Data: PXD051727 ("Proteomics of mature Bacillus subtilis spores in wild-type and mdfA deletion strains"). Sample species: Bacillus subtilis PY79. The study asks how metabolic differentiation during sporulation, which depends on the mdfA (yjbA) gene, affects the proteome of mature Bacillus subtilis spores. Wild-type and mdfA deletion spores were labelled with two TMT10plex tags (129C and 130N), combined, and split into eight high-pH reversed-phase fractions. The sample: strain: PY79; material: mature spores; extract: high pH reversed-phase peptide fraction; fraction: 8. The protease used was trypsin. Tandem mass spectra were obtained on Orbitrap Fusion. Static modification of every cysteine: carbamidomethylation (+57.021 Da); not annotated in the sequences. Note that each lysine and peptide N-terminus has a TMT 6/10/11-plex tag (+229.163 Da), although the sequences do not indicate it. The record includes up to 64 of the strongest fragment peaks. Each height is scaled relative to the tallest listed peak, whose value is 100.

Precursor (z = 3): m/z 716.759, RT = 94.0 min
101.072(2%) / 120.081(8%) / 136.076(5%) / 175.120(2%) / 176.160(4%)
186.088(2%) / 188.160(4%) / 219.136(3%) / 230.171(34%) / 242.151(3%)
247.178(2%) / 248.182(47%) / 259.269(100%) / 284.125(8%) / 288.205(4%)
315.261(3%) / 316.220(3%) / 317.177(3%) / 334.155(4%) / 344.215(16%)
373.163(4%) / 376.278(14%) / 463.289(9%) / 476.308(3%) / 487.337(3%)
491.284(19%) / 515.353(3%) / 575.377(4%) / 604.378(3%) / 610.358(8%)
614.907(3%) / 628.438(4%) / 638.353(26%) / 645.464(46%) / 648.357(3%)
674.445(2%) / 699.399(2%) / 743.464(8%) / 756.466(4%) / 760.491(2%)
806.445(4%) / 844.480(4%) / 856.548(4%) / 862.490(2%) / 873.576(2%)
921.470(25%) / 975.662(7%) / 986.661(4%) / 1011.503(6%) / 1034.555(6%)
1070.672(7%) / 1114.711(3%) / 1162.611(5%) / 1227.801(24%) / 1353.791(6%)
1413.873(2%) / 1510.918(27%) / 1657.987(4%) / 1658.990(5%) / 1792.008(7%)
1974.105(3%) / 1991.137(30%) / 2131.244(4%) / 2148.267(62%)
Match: NFFPADLQLIDLRK, probability 0.99
Modifications: only the fixed ones
Chemical formula: C95[13C]8H164N22[15N]2O25
Explained intensity: 57%
Bond coverage: 12 of 13
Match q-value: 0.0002
From protein: Putative sporulation hydrolase CotR (cotR, O06996)
Species: Bacillus subtilis
Order not shown by the fragments: L12-R13
Fragment matches:
101.072(2%) [imm(Q)] / 120.081(8%) [imm(F)] / 136.076(5%) [n/a] / 175.120(2%) [n/a] / 176.160(4%) [n/a]
186.088(2%) [n/a] / 188.160(4%) [n/a] / 219.136(3%) [n/a] / 230.171(34%) [intact tag] / 242.151(3%) [internal-LQ]
247.178(2%) [n/a] / 248.182(47%) [n/a] / 259.269(100%) [n/a] / 284.125(8%) [internal-PAD] / 288.205(4%) [n/a]
315.261(3%) [n/a] / 316.220(3%) [a1+] / 317.177(3%) [n/a] / 334.155(4%) [n/a] / 344.215(16%) [b1+]
373.163(4%) [n/a] / 376.278(14%) [y1+] / 463.289(9%) [a2+] / 476.308(3%) [n/a] / 487.337(3%) [n/a]
491.284(19%) [b2+] / 515.353(3%) [y2-NH3+] / 575.377(4%) [n/a] / 604.378(3%) [n/a] / 610.358(8%) [a3+]
614.907(3%) [n/a] / 628.438(4%) [y3-NH3+] / 638.353(26%) [b3+] / 645.464(46%) [y3+] / 648.357(3%) [n/a]
674.445(2%) [n/a] / 699.399(2%) [n/a] / 743.464(8%) [y4-NH3+] / 756.466(4%) [n/a] / 760.491(2%) [y4+]
806.445(4%) [b5+] / 844.480(4%) [n/a] / 856.548(4%) [y5-NH3+] / 862.490(2%) [n/a] / 873.576(2%) [y5+]
921.470(25%) [b6+] / 975.662(7%) [n/a] / 986.661(4%) [y6+] / 1011.503(6%) [n/a] / 1034.555(6%) [b7+]
1070.672(7%) [n/a] / 1114.711(3%) [y7+] / 1162.611(5%) [b8+] / 1227.801(24%) [y8+] / 1353.791(6%) [n/a]
1413.873(2%) [y10+] / 1510.918(27%) [y11+] / 1657.987(4%) [y12+] / 1658.990(5%) [y12+ isotope] / 1792.008(7%) [n/a]
1974.105(3%) [n/a] / 1991.137(30%) [n/a] / 2131.244(4%) [n/a] / 2148.267(62%) [prec+]